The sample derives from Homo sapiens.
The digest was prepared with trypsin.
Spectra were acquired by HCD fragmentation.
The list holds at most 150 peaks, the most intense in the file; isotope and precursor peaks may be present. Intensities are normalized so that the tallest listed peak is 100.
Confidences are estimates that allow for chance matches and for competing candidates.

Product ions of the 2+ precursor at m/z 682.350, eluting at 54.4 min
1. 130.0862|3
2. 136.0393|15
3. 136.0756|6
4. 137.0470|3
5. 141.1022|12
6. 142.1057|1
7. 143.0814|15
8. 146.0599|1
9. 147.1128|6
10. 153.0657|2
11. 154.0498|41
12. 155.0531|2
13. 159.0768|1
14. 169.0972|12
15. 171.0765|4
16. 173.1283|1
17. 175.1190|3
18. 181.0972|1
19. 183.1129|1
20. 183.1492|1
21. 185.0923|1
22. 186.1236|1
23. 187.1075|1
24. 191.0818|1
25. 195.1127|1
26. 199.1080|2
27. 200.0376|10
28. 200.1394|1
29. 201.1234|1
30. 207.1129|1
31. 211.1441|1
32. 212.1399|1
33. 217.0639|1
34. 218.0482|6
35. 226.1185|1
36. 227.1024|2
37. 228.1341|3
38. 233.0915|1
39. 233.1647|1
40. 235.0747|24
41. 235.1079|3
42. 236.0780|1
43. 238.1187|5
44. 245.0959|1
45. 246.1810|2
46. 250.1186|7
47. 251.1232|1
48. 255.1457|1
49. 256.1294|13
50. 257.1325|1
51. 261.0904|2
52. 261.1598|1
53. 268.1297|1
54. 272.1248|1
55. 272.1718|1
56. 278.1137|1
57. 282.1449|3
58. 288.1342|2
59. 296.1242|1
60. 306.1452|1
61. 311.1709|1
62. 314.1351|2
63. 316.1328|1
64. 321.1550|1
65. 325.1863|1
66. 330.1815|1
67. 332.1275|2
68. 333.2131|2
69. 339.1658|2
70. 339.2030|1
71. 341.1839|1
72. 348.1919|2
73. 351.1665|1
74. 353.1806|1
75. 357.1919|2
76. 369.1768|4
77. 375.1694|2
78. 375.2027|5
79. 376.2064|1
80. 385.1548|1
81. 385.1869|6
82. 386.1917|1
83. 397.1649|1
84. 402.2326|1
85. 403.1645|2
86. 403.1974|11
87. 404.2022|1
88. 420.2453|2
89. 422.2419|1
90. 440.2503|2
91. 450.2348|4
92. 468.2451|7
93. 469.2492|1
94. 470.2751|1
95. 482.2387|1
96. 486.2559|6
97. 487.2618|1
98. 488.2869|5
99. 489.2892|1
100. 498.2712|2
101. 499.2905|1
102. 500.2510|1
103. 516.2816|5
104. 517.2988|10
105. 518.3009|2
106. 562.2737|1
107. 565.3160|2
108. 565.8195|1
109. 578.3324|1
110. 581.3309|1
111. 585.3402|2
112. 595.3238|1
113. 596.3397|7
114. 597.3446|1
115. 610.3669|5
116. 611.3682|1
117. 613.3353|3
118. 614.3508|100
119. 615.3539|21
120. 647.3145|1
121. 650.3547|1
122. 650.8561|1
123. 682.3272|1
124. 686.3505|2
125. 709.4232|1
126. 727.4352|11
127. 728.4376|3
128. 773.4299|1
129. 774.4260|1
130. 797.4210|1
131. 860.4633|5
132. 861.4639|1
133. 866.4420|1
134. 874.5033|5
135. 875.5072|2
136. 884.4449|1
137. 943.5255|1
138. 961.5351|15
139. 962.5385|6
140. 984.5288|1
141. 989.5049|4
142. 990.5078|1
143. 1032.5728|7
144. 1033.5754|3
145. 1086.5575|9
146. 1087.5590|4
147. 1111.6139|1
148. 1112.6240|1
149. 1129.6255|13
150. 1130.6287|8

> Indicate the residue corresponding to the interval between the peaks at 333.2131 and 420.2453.
With a residue mass of 87.0320, serine (S) matches the gap of 87.0322.

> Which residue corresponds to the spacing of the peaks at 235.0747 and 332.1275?
With a residue mass of 97.0528, proline (P) matches the gap of 97.0528.

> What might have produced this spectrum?
  SM[Oxidation]PASFLPPSSVK	0.99

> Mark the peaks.
y1-NH3 (130.0862), internal PA-CO (141.1022), internal PA-CO isotope (142.1057), y1 (147.1128), internal AS (159.0768), internal PA (169.0972), b2-CH4SO (171.0765), internal LP-CO (183.1492), internal PS (185.0923), internal SV (187.1075), internal PP (195.1127), internal SF-CO (207.1129), internal LP (211.1441), b2-H2O (217.0639), internal FL-CO (233.1647), b2 (235.0747), internal SF (235.1079), b2 isotope (236.0780), internal PAS-H2O (238.1187), internal M[Oxidation]P (245.0959), y2 (246.1810), internal PAS (256.1294), internal PAS isotope (257.1325), internal FL (261.1598), b3-CH4SO (268.1297), internal PSS (272.1248), internal PPS (282.1449), internal ASF-H2O (288.1342), internal ASF (306.1452), internal M[Oxidation]PA (316.1328), internal SFL-H2O (330.1815), b3 (332.1275), y3 (333.2131), b4-CH4SO (339.1658), internal SFL (348.1919), internal PPSS (369.1768), a4 (375.1694), b4-H2O (385.1548), y4-H2O (402.2326), b4 (403.1645), internal PASF (403.1974), internal PASF isotope (404.2022), y4 (420.2453), internal PPSSV (468.2451), internal PPSSV isotope (469.2492), y5-H2O (499.2905), internal PASFL (516.2816), y5 (517.2988), y5 isotope (518.3009), y11++ (565.3160), y11++ isotope (565.8195), y6-H2O (596.3397), y6-H2O isotope (597.3446), internal PASFLP (613.3353), y6 (614.3508), y6 isotope (615.3539), precursor-CH4SO++ (650.3547), precursor-CH4SO++ isotope (650.8561), b7-CH4SO (686.3505), y7-H2O (709.4232), y7 (727.4352), y7 isotope (728.4376), y8 (874.5033), y8 isotope (875.5072), y9-H2O (943.5255), y9 (961.5351), y9 isotope (962.5385), y10 (1032.5728), y10 isotope (1033.5754), y11-H2O (1111.6139), y11-H2O isotope (1112.6240), y11 (1129.6255), y11 isotope (1130.6287)